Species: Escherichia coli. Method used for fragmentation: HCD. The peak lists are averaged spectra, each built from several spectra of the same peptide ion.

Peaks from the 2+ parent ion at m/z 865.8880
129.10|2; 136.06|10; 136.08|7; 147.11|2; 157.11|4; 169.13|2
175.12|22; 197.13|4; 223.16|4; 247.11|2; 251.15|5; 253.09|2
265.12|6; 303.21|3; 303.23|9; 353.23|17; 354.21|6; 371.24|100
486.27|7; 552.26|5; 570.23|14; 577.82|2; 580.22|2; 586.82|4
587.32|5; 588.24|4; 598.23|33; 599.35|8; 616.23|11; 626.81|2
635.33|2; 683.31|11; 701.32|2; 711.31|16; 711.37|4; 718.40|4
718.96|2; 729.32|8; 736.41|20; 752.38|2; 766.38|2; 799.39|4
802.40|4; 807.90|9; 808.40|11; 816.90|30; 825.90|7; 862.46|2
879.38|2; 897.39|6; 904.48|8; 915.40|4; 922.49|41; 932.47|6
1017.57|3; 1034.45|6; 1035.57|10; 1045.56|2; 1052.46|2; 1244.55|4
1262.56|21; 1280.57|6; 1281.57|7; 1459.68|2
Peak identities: 175.12 is y1, 371.24 is y3, 486.27 is y4, 599.35 is y5, 736.41 is y6, 922.49 is y7, 1035.57 is y8, 157.11 is y1-18, 353.23 is y3-18, 354.21 is y3-17, 718.40 is y6-18, 904.48 is y7-18, 1017.57 is y8-18, 265.12 is a2, 816.90 is parent-98(2+), 169.13 is internal PV-28, 197.13 is internal PV, 223.16 is internal HI-28, 251.15 is internal HI, 552.26 is internal WHID, 136.08 is imm(Y)
Plausible peptides:
  EYADH(ph)IWHIDPVR: secure
Formula: C76H108N21O24P
Matched intensity: 55%
Bond coverage: 7 of 12
Source protein: Glycogen phosphorylase (glgP, P0AC86)
Species: Escherichia coli
Residues whose order the peaks leave open: E1-H5, P11-V12